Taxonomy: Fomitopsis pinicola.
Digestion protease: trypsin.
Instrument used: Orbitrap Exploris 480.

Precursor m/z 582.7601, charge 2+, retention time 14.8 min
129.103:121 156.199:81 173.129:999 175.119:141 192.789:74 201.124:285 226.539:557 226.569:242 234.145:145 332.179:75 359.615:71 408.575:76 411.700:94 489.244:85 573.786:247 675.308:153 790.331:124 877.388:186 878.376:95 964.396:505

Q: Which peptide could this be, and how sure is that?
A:
- SLSSDADNAER - 99%

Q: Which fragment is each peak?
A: 175.12 -> y1 | 489.24 -> y4 | 675.31 -> y6 | 964.40 -> y9 | 201.12 -> b2 | 790.33 -> b8 | 173.13 -> a2

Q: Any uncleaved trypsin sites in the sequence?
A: Count: 0.